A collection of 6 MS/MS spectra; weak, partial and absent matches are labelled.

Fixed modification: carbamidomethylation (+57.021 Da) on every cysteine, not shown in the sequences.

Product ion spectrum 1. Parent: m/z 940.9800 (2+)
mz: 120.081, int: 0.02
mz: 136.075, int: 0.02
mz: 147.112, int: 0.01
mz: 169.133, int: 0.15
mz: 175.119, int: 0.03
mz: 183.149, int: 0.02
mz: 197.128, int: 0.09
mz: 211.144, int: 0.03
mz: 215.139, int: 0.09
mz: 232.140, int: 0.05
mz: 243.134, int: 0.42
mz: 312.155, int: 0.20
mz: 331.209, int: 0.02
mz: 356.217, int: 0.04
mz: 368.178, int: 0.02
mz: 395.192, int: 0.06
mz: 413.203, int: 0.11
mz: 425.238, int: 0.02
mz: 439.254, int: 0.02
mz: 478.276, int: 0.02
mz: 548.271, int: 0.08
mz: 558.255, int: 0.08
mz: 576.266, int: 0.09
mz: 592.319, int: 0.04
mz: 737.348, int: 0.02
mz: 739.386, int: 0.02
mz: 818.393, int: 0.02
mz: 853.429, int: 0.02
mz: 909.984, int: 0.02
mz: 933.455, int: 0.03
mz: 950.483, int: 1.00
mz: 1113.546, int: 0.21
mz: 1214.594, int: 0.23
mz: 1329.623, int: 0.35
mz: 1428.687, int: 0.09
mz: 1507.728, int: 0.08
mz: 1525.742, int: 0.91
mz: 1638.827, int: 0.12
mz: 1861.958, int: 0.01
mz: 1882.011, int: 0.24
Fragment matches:
| m/z | ion |
|---|---|
| 175.12 | y1 |
| 232.14 | y2 |
| 331.21 | y3 |
| 478.28 | y4 |
| 592.32 | y5 |
| 739.39 | y6 |
| 853.43 | y7 |
| 950.48 | y8 |
| 1113.55 | y9 |
| 1214.59 | y10 |
| 1329.62 | y11 |
| 1428.69 | y12 |
| 1525.74 | y13 |
| 1638.83 | y14 |
| 243.13 | b2 |
| 356.22 | b3 |
| 933.46 | y8-NH3 |
| 1507.73 | y13-H2O |
| 215.14 | a2 |
| 169.13 | PV-CO internal |
| 183.15 | IP-CO internal |
| 197.13 | PV internal |
| 211.14 | IP internal |
| 312.16 | PVD internal |
| 413.20 | PVDT internal |
| 425.24 | IPVD internal |
| 439.25 | EIPV internal |
| 576.27 | PVDTY internal |
| 120.08 | F immonium |
| 136.08 | Y immonium |
Sequences that fit:
1. LEIPVDTYPNFNFVGR, firm, 99%
Modifications: none | Monoisotopic mass: 1879.9468 Da

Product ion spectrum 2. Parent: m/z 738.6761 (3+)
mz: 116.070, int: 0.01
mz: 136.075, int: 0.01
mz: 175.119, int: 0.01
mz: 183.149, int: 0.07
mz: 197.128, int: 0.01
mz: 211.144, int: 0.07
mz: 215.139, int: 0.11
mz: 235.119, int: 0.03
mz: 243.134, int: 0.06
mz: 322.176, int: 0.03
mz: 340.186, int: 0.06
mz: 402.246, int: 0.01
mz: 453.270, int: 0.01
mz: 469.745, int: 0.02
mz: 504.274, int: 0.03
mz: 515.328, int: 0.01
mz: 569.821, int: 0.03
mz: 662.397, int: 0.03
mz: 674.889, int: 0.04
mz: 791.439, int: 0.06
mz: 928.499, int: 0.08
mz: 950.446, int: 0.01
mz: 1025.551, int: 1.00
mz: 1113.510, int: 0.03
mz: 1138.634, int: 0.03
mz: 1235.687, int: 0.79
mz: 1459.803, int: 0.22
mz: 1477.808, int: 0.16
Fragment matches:
| m/z | ion |
|---|---|
| 175.12 | y1 |
| 950.45 | y7 |
| 1113.51 | y8 |
| 136.08 | Y immonium |
Sequences that fit:
1. GKDGEGDEITVYDYFVNHR, tentative, 60%

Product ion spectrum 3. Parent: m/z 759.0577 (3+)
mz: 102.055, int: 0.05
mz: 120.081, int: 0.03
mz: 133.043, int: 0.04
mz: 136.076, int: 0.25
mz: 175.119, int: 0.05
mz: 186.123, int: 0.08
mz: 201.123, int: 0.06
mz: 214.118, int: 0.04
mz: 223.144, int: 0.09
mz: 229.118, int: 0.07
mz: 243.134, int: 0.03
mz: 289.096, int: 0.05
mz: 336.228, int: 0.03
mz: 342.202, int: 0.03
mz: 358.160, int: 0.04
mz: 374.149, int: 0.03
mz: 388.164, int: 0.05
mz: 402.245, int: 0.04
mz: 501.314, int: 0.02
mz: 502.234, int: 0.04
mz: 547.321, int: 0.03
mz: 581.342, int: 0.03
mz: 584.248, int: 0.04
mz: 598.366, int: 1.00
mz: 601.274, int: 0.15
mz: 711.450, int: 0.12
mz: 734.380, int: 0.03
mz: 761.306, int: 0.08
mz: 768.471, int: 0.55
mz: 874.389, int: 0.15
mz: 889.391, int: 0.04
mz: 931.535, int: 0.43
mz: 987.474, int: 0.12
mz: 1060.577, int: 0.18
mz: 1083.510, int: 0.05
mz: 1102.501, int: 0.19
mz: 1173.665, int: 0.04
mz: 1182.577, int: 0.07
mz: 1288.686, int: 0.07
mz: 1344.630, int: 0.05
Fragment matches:
| m/z | ion |
|---|---|
| 175.12 | y1 |
| 402.25 | y3 |
| 501.31 | y4 |
| 598.37 | y5 |
| 711.45 | y6 |
| 768.47 | y7 |
| 931.54 | y8 |
| 1060.58 | y9 |
| 1173.67 | y10 |
| 1288.69 | y11 |
| 214.12 | b2 |
| 374.15 | b3 |
| 601.27 | b5 |
| 761.31 | b6 |
| 874.39 | b7 |
| 987.47 | b8 |
| 1102.50 | b9 |
| 1344.63 | b11 |
| 581.34 | y5-NH3 |
| 584.25 | b5-NH3 |
| 186.12 | a2 |
| 201.12 | LD-CO internal |
| 229.12 | LD internal |
| 243.13 | LE internal |
| 289.10 | CQ internal |
| 342.20 | LLD internal |
| 358.16 | DLE internal |
| 388.16 | VCQ internal |
| 502.23 | CLLD internal |
| 102.06 | E immonium |
| 133.04 | C(cam) immonium |
| 136.08 | Y immonium |
Sequences that fit:
1. NVCQVCLLDLEYGLPVQVR, firm, 99%
Modifications: only the fixed ones | Monoisotopic mass: 2274.1501 Da

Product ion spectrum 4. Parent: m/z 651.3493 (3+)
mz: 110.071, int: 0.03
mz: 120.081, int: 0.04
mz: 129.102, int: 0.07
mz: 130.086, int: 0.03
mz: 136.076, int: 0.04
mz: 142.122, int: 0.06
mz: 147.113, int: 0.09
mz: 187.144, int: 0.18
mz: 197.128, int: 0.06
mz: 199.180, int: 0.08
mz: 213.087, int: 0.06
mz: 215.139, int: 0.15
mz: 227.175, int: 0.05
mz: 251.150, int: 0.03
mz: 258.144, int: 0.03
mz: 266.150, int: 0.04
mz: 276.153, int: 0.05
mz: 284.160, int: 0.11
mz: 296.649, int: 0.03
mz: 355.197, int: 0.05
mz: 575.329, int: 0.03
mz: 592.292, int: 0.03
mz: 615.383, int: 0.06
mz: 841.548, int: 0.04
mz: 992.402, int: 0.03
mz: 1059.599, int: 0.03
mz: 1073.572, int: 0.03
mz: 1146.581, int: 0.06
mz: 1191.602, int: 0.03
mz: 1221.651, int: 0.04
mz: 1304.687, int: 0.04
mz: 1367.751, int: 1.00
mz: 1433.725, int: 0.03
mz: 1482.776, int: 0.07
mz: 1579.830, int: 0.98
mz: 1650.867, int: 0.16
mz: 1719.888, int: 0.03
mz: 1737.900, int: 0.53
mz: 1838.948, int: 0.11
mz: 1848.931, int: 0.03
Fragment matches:
| m/z | ion |
|---|---|
| 147.11 | y1 |
| 276.15 | y2 |
| 1367.75 | y12 |
| 1482.78 | y13 |
| 1579.83 | y14 |
| 1650.87 | y15 |
| 1737.90 | y16 |
| 1838.95 | y17 |
| 215.14 | b2 |
| 129.10 | y1-H2O |
| 130.09 | y1-NH3 |
| 258.14 | y2-H2O |
| 1719.89 | y16-H2O |
| 197.13 | b2-H2O |
| 284.16 | b3-H2O |
| 355.20 | b4-H2O |
| 187.14 | a2 |
| 213.09 | PD internal |
Sequences that fit:
1. LTSAPDPATVRPEEVLEK, good, 90%
Modifications: none | Monoisotopic mass: 1951.0262 Da

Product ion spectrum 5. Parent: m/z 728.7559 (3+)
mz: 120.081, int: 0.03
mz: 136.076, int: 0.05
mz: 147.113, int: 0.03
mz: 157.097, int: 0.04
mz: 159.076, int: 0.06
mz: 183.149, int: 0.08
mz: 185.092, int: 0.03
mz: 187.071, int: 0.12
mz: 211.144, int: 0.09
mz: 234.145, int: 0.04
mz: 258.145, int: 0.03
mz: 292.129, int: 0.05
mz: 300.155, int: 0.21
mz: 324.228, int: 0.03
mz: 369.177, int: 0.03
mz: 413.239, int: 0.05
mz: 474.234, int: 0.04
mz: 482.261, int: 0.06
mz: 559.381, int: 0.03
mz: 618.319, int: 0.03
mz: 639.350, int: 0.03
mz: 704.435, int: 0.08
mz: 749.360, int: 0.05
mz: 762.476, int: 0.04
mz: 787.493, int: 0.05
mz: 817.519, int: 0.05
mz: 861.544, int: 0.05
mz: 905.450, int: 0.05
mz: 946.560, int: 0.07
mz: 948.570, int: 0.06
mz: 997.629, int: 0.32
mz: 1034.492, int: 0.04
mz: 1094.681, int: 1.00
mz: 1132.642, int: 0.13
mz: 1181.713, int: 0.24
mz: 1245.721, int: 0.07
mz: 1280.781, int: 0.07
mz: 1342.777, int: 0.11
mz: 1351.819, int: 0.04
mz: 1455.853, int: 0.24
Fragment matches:
| m/z | ion |
|---|---|
| 147.11 | y1 |
| 234.15 | y2 |
| 559.38 | y5 |
| 787.49 | y7 |
| 997.63 | y9 |
| 1094.68 | y10 |
| 1181.71 | y11 |
| 1280.78 | y12 |
| 1351.82 | y13 |
| 187.07 | b2 |
| 300.16 | b3 |
| 413.24 | b4 |
| 482.26 | b5-H2O |
| 159.08 | a2 |
| 157.10 | SP-CO internal |
| 183.15 | PI-CO internal |
| 185.09 | SP internal |
| 211.14 | PI internal |
| 258.15 | SLG internal |
| 292.13 | GYA internal |
| 324.23 | PIL internal |
| 136.08 | Y immonium |
Sequences that fit:
1. DALLSLGYAVSPPILDLLVSK, firm, 99%
Modifications: none | Monoisotopic mass: 2183.2453 Da

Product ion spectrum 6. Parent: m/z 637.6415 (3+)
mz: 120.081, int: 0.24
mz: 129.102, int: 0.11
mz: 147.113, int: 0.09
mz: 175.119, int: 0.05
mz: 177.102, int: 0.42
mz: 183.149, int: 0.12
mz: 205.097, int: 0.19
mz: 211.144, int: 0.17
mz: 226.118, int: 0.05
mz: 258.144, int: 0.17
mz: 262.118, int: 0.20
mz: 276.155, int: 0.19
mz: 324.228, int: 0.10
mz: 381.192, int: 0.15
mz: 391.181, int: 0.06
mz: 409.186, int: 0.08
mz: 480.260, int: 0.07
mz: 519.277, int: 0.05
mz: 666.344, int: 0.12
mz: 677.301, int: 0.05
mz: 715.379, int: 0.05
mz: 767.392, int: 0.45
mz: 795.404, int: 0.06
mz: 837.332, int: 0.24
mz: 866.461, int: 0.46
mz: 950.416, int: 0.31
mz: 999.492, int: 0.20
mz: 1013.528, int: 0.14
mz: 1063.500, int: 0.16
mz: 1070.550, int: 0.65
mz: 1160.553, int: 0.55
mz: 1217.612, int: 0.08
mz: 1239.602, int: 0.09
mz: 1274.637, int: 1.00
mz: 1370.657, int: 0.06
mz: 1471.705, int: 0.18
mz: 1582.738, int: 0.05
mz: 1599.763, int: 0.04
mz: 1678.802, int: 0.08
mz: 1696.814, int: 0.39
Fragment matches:
| m/z | ion |
|---|---|
| 175.12 | y1 |
| 1370.66 | y11 |
| 1471.71 | y12 |
| 1599.76 | y13 |
| 1696.81 | y14 |
| 1582.74 | y13-NH3 |
| 1678.80 | y14-H2O |
| 120.08 | F immonium |
Sequences that fit:
1. VDPQTGYVDFDKLEER, good, 90%
Modifications: none | Monoisotopic mass: 1909.9058 Da

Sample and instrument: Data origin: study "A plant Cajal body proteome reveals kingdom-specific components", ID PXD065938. Source organism: Nicotiana benthamiana. Proteins were cut into peptides with trypsin. The peak lists were processed by MaxQuant, which moves fragments of known charge to their 1+ m/z.